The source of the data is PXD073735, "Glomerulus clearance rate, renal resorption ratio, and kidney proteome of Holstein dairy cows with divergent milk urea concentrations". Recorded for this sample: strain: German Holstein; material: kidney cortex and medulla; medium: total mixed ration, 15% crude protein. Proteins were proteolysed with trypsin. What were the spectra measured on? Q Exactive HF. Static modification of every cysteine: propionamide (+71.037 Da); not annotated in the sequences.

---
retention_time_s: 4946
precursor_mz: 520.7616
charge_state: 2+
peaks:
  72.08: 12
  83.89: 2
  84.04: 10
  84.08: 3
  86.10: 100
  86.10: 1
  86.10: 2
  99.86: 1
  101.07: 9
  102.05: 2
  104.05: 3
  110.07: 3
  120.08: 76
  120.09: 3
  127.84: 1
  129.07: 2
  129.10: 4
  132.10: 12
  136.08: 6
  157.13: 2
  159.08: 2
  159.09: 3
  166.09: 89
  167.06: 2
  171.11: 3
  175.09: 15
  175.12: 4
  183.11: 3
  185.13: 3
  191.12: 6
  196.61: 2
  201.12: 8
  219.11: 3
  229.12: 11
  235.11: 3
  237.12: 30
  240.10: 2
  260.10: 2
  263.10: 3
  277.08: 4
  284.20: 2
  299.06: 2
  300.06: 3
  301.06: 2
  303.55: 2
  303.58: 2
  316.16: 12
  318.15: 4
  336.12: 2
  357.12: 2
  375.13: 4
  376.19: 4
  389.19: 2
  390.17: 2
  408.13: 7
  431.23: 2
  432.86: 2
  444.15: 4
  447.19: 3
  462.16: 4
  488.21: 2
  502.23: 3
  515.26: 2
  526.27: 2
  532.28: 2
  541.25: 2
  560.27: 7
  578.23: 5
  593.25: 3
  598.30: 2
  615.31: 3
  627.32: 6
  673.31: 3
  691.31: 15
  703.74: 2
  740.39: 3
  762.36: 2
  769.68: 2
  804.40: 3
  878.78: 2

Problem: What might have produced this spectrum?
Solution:
* LGLM(+15.99)EMIAF (confidence 98%)

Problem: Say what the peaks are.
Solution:
84.04 → imm(E-H2O)
86.10 → imm(L/I)
102.05 → imm(E)
104.05 → imm(M)
120.08 → imm(F)
157.13 → int(IA-CO)
166.09 → y1
171.11 → b2
185.13 → int(IA)
219.11 → y2-H2O
237.12 → y2
277.08 → int(M(+15.99)E)
284.20 → b3
318.15 → int(GLM(+15.99))
390.17 → int(LM(+15.99)E)
408.13 → int(M(+15.99)EM)
431.23 → b4
447.19 → int(GLM(+15.99)E)
532.28 → a5
560.27 → b5
627.32 → b6-CH4SO
673.31 → b6-H2O
691.31 → b6
804.40 → b7

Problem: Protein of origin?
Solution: Glycerol-3-phosphate dehydrogenase [NAD(+)], cytoplasmic (GPD1, Q5EA88), residues 230 to 238; the same sequence is also encoded elsewhere (other genes: 1).

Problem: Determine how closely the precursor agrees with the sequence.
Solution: The calculated m/z comes out at 520.7614, for an error of +0.4 ppm.

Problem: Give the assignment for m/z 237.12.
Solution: The ion at m/z 237.12 is y2, corresponding to the last 2 residues (AF), charge 1+.

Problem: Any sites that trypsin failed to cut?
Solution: No missed cleavages.